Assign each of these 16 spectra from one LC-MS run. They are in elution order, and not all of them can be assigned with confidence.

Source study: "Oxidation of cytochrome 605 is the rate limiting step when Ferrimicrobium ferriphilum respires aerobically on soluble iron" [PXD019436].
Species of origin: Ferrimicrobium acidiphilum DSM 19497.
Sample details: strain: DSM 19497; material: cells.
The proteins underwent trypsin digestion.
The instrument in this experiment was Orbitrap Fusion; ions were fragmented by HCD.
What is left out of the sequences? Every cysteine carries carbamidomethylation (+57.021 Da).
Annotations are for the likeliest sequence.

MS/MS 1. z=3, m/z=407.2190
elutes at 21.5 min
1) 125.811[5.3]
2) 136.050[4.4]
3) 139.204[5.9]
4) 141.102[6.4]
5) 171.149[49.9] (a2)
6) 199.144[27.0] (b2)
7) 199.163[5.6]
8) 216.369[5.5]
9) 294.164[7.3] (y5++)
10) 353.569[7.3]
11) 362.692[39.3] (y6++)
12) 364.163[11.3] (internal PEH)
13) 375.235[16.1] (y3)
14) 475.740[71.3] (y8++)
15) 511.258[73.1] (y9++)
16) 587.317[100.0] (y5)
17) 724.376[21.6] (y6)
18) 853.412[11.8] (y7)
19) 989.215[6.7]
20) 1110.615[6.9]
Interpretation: VVAPEHPDLSR (near certain)
Matched intensity: 89%; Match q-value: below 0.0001; Precursor neutral mass: 1218.635 Da

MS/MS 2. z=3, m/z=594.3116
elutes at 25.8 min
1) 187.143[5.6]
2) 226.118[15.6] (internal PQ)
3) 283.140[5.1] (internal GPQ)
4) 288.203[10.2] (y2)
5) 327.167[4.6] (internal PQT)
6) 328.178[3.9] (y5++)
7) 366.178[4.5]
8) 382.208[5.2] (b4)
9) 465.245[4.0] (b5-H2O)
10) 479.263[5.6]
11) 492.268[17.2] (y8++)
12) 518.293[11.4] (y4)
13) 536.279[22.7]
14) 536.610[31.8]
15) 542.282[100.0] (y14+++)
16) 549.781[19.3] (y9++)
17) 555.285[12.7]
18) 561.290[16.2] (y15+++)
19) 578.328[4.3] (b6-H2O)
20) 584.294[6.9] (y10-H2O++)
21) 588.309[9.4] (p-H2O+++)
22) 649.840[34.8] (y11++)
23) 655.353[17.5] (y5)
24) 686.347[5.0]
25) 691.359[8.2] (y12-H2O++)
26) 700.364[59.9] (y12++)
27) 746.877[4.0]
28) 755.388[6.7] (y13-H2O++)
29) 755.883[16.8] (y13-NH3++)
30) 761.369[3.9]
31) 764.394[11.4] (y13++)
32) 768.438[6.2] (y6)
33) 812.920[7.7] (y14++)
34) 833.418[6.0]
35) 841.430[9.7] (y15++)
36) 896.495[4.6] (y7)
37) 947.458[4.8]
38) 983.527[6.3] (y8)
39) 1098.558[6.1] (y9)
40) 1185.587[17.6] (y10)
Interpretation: VGPQTISN(deam)SQLHTELR (near certain)
Matched intensity: 81%; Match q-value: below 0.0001; Precursor neutral mass: 1779.913 Da

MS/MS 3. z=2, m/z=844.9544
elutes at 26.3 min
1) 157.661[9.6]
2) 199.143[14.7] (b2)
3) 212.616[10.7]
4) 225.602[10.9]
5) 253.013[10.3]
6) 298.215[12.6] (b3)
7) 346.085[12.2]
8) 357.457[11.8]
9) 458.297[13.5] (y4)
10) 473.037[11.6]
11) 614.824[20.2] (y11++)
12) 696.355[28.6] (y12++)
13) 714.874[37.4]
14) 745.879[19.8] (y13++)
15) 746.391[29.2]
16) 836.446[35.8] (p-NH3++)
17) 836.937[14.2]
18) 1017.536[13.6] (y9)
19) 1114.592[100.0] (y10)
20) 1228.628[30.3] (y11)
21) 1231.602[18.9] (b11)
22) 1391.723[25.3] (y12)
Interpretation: VVVYNPHTSYAPTLK (very likely)
Matched intensity: 68%; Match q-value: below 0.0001; Precursor neutral mass: 1687.894 Da

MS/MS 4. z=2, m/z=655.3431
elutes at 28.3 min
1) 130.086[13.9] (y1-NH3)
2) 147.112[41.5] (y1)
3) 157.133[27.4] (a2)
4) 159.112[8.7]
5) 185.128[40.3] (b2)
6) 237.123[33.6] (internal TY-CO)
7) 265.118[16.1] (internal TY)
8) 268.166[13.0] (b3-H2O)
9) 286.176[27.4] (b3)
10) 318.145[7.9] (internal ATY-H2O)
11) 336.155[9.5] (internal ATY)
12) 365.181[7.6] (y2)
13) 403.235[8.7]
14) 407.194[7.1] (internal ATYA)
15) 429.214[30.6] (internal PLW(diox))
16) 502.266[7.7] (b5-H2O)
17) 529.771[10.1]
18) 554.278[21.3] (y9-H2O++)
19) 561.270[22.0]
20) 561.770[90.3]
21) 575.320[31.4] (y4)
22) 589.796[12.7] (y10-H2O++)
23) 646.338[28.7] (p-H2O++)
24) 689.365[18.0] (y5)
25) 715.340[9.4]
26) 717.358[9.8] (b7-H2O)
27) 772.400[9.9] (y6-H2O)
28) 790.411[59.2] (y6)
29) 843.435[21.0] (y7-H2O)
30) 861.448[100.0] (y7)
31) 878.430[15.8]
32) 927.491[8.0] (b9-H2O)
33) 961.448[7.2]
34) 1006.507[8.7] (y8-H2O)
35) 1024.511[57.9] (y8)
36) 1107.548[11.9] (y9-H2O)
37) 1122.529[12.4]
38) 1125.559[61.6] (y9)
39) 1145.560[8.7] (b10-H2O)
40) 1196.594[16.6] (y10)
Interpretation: LATYATNPLW(diox)K (very likely)
Matched intensity: 81%; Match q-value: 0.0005; Precursor neutral mass: 1308.672 Da

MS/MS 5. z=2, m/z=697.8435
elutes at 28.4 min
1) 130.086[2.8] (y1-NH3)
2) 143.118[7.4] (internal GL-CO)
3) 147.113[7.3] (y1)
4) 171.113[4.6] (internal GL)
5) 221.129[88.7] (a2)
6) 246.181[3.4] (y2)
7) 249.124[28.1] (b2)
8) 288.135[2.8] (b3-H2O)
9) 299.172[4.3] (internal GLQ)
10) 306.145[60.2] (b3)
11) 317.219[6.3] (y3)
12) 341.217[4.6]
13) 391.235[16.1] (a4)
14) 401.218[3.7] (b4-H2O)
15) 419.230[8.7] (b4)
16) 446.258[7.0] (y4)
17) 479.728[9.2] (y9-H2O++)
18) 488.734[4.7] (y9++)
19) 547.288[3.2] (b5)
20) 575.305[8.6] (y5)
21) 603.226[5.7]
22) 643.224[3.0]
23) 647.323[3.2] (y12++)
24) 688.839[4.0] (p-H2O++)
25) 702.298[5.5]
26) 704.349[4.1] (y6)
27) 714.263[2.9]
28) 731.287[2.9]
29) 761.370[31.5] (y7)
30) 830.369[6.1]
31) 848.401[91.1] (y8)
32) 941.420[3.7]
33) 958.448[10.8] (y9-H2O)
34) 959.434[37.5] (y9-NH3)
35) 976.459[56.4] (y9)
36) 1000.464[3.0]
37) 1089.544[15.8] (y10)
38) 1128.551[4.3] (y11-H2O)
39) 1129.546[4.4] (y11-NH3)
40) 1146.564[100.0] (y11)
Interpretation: TFGLQSGEEEAVK (near certain)
Matched intensity: 94%; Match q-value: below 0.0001; Precursor neutral mass: 1393.672 Da

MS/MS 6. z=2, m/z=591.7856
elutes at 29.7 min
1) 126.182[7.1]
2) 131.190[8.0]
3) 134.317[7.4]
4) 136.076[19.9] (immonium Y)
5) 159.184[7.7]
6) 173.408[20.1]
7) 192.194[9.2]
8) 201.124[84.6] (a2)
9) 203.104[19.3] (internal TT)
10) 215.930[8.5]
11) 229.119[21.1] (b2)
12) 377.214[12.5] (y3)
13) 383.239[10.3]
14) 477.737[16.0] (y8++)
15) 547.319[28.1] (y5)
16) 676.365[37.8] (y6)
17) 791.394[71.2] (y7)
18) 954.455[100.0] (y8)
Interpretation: DIYN(deam)Q(deam)GLTTR (near certain)
Matched intensity: 84%; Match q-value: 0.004; Precursor neutral mass: 1181.557 Da

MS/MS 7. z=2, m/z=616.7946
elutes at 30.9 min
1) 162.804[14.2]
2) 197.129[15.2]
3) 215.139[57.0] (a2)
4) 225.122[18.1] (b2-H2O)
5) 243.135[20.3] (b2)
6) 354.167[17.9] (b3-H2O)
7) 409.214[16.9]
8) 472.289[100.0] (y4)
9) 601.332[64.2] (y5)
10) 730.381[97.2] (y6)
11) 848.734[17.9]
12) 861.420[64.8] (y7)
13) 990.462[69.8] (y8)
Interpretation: ELEMEEPSLR (near certain)
Matched intensity: 89%; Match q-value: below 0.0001; Precursor neutral mass: 1231.575 Da

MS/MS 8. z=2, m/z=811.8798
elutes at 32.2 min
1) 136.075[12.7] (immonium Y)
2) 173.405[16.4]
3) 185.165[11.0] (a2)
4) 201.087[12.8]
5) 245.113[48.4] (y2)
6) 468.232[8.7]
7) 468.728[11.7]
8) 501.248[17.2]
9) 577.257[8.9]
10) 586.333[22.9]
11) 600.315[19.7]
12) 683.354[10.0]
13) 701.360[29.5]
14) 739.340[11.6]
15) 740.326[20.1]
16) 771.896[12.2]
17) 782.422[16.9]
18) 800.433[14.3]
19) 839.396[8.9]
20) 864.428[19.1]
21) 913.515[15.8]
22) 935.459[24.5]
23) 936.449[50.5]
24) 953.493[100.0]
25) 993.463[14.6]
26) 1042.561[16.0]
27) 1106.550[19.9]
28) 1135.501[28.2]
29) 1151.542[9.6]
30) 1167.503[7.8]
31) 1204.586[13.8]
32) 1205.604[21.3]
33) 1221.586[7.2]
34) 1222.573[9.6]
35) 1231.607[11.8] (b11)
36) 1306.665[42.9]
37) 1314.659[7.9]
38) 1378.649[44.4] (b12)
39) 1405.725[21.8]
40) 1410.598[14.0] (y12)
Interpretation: LVSNDVVHGFYM(ox)PE (toss-up)
Precursor neutral mass: 1621.745 Da

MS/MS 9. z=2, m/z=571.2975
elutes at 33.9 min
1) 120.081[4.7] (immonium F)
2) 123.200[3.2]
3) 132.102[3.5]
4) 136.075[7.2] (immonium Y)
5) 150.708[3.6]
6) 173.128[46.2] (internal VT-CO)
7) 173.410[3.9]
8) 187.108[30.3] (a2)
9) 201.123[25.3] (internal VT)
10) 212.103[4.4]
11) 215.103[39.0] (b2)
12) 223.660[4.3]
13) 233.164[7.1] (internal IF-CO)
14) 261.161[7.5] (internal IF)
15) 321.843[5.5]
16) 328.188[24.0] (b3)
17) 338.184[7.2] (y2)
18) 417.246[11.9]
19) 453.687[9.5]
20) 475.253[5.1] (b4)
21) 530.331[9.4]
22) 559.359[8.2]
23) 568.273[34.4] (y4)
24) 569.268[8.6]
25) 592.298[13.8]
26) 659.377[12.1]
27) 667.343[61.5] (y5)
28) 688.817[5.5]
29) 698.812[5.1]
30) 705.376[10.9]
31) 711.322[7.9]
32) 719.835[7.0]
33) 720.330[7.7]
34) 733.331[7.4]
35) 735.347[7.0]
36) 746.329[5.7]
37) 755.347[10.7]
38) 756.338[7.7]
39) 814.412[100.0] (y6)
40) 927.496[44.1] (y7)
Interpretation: DVIFVTEYR (near certain)
Matched intensity: 71%; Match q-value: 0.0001; Precursor neutral mass: 1140.580 Da

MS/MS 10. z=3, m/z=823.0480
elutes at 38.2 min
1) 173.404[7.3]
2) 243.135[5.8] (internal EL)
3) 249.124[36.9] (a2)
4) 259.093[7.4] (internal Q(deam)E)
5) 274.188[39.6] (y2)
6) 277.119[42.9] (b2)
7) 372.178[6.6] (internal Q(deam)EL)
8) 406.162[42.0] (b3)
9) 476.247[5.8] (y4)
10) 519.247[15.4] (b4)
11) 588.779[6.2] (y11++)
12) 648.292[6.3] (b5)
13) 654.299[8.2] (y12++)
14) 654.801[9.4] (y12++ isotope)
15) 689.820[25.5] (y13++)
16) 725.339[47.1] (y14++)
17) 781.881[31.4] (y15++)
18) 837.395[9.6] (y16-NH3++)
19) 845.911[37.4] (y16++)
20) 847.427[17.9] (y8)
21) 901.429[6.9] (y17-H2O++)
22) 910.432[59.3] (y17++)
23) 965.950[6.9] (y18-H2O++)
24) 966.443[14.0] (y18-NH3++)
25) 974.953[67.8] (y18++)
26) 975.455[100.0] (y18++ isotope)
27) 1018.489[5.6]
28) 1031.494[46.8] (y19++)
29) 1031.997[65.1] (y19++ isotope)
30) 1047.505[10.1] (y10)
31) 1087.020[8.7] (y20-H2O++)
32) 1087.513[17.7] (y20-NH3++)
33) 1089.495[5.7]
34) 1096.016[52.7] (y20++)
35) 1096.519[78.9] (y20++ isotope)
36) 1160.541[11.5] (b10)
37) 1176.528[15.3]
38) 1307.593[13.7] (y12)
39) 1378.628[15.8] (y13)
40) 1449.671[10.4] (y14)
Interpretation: FQ(deam)ELEEQLAAMEAEGAKDSDVR (very likely)
Matched intensity: 97%; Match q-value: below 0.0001; Precursor neutral mass: 2466.122 Da

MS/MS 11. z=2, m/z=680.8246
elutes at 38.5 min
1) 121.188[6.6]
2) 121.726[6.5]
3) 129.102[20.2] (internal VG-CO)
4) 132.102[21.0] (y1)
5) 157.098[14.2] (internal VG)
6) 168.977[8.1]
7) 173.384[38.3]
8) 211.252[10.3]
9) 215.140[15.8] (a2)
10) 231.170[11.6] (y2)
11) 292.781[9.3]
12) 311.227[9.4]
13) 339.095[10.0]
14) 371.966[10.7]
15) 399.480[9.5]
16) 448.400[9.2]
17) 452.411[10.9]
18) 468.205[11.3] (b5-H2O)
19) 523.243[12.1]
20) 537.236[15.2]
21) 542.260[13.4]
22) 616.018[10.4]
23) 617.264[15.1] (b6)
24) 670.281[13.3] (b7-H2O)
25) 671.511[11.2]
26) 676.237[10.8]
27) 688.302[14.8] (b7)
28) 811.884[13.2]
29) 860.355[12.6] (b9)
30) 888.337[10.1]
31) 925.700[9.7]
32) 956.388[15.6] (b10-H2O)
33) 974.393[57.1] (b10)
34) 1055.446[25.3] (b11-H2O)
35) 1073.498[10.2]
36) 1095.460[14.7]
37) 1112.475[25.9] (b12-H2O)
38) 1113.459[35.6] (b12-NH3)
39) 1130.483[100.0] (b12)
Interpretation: ELGEGMAGDNVGVL (very likely)
Matched intensity: 60%; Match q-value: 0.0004; Precursor neutral mass: 1359.635 Da

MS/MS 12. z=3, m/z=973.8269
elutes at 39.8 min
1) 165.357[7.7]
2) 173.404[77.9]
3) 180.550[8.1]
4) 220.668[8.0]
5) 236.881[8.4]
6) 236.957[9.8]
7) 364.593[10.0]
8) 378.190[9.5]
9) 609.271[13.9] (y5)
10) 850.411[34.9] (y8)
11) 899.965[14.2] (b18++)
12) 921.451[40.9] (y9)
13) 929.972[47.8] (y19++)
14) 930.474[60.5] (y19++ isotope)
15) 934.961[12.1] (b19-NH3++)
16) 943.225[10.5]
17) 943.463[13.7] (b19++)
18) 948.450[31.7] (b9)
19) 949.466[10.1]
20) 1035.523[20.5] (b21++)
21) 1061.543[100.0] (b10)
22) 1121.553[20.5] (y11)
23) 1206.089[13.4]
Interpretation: RAGQ(deam)ASFTQLPPLSGSAQSIAGLACQSSK (toss-up); RAGQASFTQ(deam)LPPLSGSAQSIAGLACQSSK (toss-up)
Precursor neutral mass: 2918.459 Da

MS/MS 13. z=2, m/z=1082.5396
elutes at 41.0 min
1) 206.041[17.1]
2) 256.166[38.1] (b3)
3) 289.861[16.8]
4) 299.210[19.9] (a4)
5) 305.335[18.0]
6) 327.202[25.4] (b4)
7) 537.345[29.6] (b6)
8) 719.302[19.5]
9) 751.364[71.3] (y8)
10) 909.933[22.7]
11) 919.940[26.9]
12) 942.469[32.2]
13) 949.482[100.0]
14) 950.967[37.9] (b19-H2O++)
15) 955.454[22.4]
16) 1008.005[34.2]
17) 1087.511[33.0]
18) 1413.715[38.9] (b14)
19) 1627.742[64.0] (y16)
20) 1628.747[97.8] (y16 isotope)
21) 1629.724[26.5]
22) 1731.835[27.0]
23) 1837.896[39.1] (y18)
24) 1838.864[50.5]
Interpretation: VGVAPLPTFSGHSYPGYSTIGG (toss-up)
Precursor neutral mass: 2163.065 Da

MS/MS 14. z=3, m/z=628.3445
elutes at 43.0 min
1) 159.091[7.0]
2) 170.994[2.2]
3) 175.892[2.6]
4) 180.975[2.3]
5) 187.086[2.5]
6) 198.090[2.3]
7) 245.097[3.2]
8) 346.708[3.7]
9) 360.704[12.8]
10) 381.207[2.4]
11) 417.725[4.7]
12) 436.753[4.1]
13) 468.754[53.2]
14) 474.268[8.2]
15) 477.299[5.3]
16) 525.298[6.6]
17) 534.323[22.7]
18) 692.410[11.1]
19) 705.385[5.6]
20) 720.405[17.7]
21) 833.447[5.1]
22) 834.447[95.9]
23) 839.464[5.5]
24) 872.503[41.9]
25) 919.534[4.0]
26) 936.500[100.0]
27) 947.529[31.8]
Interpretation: unidentified
Precursor neutral mass: 1882.012 Da

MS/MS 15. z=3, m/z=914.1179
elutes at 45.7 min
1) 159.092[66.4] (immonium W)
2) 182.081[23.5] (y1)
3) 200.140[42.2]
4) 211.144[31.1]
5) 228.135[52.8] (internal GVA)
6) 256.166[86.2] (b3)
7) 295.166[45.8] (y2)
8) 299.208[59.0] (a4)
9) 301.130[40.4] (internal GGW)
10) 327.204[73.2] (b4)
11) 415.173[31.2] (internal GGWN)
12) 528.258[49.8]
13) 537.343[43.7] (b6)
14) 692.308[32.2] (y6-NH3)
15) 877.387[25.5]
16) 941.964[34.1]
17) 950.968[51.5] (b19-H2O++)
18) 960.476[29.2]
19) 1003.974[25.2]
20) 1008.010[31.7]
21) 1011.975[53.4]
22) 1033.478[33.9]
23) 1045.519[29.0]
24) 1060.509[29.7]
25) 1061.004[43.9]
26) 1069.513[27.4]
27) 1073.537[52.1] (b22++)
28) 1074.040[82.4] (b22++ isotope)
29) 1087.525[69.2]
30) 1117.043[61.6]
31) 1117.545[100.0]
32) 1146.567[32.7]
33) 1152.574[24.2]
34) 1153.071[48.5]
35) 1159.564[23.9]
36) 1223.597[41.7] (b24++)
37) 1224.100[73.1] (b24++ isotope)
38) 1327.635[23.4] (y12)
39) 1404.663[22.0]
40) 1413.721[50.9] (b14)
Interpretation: VGVAPLPTFSGHSYPGYSTIGGWNLY (very likely)
Matched intensity: 52%; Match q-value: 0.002; Precursor neutral mass: 2739.332 Da

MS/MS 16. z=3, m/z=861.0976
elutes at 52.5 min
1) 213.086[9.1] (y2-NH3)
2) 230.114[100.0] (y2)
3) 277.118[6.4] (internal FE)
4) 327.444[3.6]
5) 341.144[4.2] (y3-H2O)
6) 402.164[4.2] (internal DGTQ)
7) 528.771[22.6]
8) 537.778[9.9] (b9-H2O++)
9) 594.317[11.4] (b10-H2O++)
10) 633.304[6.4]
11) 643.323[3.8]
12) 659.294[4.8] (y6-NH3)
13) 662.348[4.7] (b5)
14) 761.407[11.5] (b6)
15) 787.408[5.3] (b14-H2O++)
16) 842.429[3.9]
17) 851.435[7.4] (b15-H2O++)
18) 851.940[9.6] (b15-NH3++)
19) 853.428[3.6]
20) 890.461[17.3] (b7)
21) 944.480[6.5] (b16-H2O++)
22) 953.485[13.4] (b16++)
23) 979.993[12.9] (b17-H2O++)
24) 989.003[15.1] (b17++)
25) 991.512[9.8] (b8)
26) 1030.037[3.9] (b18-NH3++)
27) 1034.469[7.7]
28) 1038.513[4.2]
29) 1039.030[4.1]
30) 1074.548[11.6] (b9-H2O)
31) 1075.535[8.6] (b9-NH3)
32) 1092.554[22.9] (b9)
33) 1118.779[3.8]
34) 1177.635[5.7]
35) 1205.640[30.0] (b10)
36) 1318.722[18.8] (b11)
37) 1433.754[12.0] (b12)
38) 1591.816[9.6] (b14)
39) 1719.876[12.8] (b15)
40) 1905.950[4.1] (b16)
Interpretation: RLFNMVETTILDGTQWAVFEPN (near certain)
Matched intensity: 85%; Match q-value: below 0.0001; Precursor neutral mass: 2580.271 Da